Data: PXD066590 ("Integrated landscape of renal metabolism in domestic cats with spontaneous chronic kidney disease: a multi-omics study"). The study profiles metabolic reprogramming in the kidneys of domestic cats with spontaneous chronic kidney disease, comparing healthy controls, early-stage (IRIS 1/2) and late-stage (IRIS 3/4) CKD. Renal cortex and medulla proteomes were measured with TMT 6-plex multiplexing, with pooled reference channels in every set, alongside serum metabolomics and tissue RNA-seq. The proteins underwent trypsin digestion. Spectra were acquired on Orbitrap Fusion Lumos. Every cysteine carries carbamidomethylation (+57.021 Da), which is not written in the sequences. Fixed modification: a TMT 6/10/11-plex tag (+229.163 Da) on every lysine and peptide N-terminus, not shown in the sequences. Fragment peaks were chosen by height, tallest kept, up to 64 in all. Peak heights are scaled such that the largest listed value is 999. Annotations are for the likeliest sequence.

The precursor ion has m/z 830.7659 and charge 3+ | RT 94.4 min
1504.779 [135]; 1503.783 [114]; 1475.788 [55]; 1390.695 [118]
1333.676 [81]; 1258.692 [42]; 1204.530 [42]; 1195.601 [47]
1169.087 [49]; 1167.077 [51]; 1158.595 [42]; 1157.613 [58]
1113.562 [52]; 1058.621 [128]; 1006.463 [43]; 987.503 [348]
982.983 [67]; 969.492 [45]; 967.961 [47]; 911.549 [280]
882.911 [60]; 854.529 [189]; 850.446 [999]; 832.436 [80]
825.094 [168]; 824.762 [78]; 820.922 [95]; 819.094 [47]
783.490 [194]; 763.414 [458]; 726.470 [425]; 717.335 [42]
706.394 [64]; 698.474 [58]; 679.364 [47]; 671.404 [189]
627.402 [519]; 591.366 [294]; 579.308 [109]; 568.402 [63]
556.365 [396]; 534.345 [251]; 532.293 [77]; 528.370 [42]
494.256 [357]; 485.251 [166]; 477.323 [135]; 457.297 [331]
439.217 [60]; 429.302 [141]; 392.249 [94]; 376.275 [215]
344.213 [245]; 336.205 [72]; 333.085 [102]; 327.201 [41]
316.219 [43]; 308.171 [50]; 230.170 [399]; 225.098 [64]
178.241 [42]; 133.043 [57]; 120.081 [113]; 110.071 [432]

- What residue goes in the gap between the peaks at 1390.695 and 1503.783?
  gap=113.088; residue=leucine or isoleucine (L/I); residue mass=113.084

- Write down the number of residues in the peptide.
  Number of residues: 20.

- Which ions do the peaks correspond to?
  {"376.28": "y1", "477.32": "y2", "591.37": "y3", "706.39": "y4", "763.41": "y5", "850.45": "y6", "987.50": "y7", "494.26": "y7^2+", "1157.61": "y9", "579.31": "y9^2+", "882.91": "y15^2+", "967.96": "y17^2+", "344.21": "b1", "457.30": "b2", "556.37": "b3", "627.40": "b4", "726.47": "b5", "783.49": "b6", "854.53": "b7", "911.55": "b8", "1058.62": "b9", "1333.68": "b11", "1390.70": "b12", "1503.78": "b13", "820.92": "b14^2+", "832.44": "y6-H2O", "969.49": "y7-H2O", "485.25": "y7-H2O^2+", "316.22": "a1", "429.30": "a2", "528.37": "a3", "698.47": "a5", "1475.79": "a13", "824.76": "prec-H2O^3+", "825.09": "prec-NH3^3+", "225.10": "HS internal", "308.17": "GLH internal", "327.20": "VAVG internal", "333.09": "CDG internal", "110.07": "immonium H", "120.08": "immonium F", "133.04": "immonium C(cam)", "230.17": "intact tag", "1504.78": "b13 isotope"}

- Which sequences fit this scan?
  NIVAVGAGFCDGLHSGDNTK
Posterior probability: 99%